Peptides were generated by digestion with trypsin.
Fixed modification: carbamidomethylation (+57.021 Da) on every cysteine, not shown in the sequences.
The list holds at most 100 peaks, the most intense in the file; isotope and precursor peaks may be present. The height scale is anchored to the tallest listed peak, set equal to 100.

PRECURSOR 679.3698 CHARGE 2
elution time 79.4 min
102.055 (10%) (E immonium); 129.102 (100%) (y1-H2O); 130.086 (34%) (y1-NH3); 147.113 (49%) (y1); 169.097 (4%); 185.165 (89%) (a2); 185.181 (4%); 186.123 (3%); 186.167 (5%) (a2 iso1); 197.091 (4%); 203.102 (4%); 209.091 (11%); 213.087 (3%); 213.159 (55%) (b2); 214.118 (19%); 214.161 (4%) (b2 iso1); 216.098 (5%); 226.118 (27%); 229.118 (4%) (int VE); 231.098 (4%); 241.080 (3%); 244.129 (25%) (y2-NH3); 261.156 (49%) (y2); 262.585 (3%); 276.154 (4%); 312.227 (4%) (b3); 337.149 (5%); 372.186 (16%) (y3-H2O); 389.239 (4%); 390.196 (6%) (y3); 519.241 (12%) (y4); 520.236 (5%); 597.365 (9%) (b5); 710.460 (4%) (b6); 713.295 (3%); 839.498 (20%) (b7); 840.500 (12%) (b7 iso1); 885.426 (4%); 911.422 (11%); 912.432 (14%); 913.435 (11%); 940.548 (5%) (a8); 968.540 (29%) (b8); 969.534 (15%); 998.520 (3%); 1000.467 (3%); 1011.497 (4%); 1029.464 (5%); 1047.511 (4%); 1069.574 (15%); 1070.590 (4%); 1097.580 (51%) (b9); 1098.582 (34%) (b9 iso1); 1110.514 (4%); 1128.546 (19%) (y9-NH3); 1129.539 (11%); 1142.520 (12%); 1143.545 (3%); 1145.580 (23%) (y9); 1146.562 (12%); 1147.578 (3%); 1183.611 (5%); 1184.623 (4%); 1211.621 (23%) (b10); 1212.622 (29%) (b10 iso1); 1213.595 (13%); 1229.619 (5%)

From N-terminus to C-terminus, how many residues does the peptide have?
11 residues in total.

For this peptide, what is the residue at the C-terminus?
K, that is, lysine.

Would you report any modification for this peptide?
No modification to report.

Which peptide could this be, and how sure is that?
VLVERLEEENK [99%]

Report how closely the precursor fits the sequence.
The calculated m/z comes out at 679.3697, for an error of +0.1 ppm.

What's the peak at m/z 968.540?
The ion b8 gives the peak at m/z 968.540; it corresponds to the first 8 residues (VLVERLEE), charge 1+.

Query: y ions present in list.
y1, y2, y3, y4 and y9.

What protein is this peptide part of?
Co-chaperonin GroES (groES, P0A0R3, Helicobacter pylori), residues 10 to 20.